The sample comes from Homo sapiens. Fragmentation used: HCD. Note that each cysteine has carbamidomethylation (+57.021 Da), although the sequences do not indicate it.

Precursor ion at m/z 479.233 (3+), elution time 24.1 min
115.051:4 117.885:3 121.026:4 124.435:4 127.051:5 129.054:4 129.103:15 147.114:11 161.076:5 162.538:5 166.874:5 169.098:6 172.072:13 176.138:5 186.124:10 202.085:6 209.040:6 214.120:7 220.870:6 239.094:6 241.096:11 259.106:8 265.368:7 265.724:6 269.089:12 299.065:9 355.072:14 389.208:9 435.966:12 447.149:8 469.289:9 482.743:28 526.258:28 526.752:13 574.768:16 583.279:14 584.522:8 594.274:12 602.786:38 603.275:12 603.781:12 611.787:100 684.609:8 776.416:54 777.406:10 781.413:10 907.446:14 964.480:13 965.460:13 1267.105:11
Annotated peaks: 611.787 [y12 2+] | 776.416 [y7] | 602.786 [y12-H2O 2+] | 526.258 [y10 2+] | 482.743 [y9 2+] | 574.768 [y11-NH3 2+] | 129.103 [y1-H2O] | 583.279 [y11 2+] | 907.446 [y8] | 964.480 [y9] | 172.072 [internal-GN] | 603.781 [y12-NH3 2+ isotope] | 603.275 [y12-NH3 2+] | 241.096 [internal-GNS-H2O] | 147.114 [y1] | 186.124 [a3] | 469.289 [y4] | 259.106 [internal-GNS] | 214.120 [b3] | 202.085 [internal-NS] | 115.051 [b2]
ID: GGVGNSGMGSYHGKK [99%]
PTMs: none
Theoretical neutral mass: 1434.6674 Da
Protein's organism: Homo sapiens
Neutral mass: 1434.677 Da
Stretches of unproven order: G9-Y11, H12-K14